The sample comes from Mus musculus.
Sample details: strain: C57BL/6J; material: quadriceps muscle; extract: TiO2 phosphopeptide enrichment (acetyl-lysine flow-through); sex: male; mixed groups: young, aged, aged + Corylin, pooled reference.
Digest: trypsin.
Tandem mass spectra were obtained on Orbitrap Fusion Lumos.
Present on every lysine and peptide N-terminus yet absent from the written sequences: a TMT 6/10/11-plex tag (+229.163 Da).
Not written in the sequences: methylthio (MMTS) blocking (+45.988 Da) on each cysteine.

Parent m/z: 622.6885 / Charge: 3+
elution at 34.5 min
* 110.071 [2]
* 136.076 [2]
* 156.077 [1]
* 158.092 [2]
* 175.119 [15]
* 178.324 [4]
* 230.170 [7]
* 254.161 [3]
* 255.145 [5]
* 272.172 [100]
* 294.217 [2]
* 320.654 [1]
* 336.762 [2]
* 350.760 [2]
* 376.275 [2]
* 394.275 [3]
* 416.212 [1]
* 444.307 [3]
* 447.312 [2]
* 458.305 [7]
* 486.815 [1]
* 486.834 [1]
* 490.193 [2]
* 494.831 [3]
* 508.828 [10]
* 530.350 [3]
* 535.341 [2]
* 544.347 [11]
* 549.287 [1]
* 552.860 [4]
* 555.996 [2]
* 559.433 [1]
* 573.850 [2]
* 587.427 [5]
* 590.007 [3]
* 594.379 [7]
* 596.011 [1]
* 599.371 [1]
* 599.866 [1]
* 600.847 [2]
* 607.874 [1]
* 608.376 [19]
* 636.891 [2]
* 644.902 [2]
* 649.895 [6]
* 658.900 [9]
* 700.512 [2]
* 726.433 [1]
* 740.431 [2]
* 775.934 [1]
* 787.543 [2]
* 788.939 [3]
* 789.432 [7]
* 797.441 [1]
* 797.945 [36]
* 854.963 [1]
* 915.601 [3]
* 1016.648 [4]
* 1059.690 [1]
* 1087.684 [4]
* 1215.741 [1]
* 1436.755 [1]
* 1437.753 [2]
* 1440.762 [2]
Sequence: KISQTAQTYDPR
P(correct): 99%
Elemental formula: C76[13C]8H138N20[15N]2O25
Monoisotopic mass: 1865.0413 Da
Precursor error: +1.3 ppm
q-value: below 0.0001
Taxon: Mus musculus
Measured neutral mass: 1865.044 Da
Stretches of unproven order: none
Annotated peaks: 272.17 -> y2 | 797.95 -> b10²⁺ | 608.38 -> b7²⁺ | 175.12 -> y1 | 544.35 -> b6²⁺ | 508.83 -> b5²⁺ | 658.90 -> b8²⁺ | 230.17 -> whole tag | 789.43 -> b10-NH3²⁺ | 458.31 -> b4²⁺ | 649.90 -> b8-H2O²⁺ | 587.43 -> b1 | 255.15 -> y2-NH3 | 1016.65 -> b5 | 1087.68 -> b6 | 915.60 -> b4 | 254.16 -> y2-H2O | 788.94 -> b10-H2O²⁺ | 394.28 -> b3²⁺ | 294.22 -> b1²⁺ | 136.08 -> imm(Y) | 740.43 -> b9²⁺ | 350.76 -> b2²⁺ | 700.51 -> b2 | 535.34 -> b6-H2O²⁺ | 158.09 -> y1-NH3 | 787.54 -> b3 | 559.43 -> a1 | 599.37 -> b7-H2O²⁺ | 1059.69 -> a6 | 1215.74 -> b7 | 599.87 -> b7-NH3²⁺